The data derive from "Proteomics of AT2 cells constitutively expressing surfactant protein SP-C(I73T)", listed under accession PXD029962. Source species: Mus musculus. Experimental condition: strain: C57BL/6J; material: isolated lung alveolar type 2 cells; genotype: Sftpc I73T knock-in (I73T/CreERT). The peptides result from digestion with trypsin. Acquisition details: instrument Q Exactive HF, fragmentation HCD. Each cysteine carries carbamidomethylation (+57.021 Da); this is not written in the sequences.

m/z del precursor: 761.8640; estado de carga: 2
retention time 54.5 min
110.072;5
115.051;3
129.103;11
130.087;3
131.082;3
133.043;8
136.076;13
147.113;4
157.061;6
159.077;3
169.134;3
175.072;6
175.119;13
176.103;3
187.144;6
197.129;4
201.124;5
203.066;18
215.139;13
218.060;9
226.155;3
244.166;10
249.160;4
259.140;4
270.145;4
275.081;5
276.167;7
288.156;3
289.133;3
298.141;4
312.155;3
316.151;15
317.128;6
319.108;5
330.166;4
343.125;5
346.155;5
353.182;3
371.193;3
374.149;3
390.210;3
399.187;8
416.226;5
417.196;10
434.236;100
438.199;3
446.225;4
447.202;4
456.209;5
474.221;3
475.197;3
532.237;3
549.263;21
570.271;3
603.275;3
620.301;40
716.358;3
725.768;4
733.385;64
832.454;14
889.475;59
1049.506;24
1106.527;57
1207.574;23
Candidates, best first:
- SDLTGCGVLADGTTR (prob. 99%)
Chemical formula: C60H103N19O25S
Theoretical neutral mass: 1521.7093 Da
Mass error: +2.7 ppm
Backbone bonds with an ion: 12 of 14
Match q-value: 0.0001
Observed mass: 1521.713 Da
Identified fragments: TG-CO internal = 131.082, immonium C(cam) = 133.043, TG internal = 159.077, a2 = 175.072, y1 = 175.119, LT-CO internal = 187.144, LT-H2O internal = 197.129, b2 = 203.066, LT internal = 215.139, GC internal = 218.060, y2-NH3 = 259.140, GCG internal = 275.081, y2 = 276.167, a3 = 288.156, b3-H2O = 298.141, DLT-H2O internal = 312.155, b3 = 316.151, CGV internal = 317.128, TGC internal = 319.108, DLT internal = 330.166, GCGV internal = 374.149, b4-H2O = 399.187, y4-H2O = 416.226, b4 = 417.196, y4 = 434.236, a5 = 446.225, b5-H2O = 456.209, b5 = 474.221, y5-NH3 = 532.237, y5 = 549.263, y6-NH3 = 603.275, y6 = 620.301, y7-NH3 = 716.358, y7 = 733.385, y8 = 832.454, y9 = 889.475, y10 = 1049.506, y11 = 1106.527, y12 = 1207.574